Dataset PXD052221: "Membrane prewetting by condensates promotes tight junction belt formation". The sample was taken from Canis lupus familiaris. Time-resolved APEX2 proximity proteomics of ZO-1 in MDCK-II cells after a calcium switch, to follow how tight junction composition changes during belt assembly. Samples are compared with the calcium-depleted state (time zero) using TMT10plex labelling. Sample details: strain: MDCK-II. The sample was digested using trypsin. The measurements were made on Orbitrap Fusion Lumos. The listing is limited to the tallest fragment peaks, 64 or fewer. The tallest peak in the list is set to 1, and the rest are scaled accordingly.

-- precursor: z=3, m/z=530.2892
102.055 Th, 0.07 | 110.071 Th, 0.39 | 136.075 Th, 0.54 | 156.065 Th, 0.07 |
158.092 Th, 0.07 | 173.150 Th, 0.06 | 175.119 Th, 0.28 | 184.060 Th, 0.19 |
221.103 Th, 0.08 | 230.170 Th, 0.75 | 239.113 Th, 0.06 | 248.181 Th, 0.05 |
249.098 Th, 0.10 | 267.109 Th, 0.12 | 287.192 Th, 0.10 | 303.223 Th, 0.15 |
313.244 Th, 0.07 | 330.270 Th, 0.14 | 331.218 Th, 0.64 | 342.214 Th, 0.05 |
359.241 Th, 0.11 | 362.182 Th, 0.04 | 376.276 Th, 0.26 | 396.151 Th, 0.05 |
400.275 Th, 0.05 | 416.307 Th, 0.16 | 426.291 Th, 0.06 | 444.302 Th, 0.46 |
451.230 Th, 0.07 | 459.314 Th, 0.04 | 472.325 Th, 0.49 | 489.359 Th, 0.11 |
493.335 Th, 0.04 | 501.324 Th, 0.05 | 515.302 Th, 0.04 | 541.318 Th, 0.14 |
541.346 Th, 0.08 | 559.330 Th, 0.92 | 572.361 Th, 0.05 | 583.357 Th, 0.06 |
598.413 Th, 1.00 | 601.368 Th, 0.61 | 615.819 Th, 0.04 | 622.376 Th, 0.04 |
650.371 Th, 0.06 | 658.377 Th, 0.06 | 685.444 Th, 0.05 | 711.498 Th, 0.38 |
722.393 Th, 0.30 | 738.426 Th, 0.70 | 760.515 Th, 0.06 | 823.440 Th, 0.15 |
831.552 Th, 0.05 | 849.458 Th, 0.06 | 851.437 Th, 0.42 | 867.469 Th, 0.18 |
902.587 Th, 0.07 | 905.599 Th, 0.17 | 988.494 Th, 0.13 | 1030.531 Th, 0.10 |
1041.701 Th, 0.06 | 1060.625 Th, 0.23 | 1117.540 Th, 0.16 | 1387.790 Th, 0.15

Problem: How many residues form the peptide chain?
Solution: It has 10 residues.

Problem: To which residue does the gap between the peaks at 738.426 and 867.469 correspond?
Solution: Subtraction gives 129.043, which matches the residue mass of glutamate (E) (129.043).

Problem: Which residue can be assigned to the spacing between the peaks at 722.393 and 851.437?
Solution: Observed 129.044, residue mass 129.043, matched to glutamate (E).

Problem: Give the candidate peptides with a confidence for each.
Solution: {"(tmt)-TK(succ)YEHELALR": 0.90}

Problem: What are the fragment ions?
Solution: y1 175.119 | y3 359.241 | y4 472.325 | y5 601.368 | y6 738.426 | y7 867.469 | y8 1030.531 | b1 331.218 | b2 559.330 | b3 722.393 | b4 851.437 | b5 988.494 | b6 1117.540 | b7++ 615.819 | y1-NH3 158.092 | y3-NH3 342.214 | y5-H2O 583.357 | y7-H2O 849.458 | b2-H2O 541.318 | a1 303.223 | a4 823.440 | internal EH-CO 239.113 | internal EH-H2O 249.098 | internal EH 267.109 | internal EHE 396.151 | internal HELA 451.230 | imm. E 102.055 | imm. H 110.071 | imm. Y 136.075 | cleaved tag 230.170